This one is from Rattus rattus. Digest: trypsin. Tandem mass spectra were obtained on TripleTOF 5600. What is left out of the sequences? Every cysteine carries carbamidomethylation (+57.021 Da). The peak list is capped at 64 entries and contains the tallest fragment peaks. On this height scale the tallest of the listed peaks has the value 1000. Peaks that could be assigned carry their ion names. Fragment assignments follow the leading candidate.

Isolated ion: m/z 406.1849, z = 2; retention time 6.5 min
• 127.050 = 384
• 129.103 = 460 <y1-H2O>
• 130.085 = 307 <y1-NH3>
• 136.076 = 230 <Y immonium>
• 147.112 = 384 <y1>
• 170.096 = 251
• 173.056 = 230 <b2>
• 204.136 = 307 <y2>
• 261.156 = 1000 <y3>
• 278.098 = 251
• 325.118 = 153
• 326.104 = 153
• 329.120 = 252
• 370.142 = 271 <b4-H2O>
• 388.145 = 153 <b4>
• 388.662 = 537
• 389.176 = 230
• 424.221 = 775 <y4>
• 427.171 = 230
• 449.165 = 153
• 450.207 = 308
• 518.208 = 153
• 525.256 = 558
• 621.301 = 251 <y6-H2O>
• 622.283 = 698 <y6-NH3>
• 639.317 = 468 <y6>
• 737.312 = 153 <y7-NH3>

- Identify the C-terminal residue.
  K (lysine).

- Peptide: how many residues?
  Number of residues: 8.

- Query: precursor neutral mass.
  Subtract 1.00728 from the m/z and multiply the result by 2: 810.355 Da.

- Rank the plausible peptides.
  GDNTYGGK [confident]

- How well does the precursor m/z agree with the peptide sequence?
  From the calculated m/z, 406.1827, an error of +5.5 ppm follows.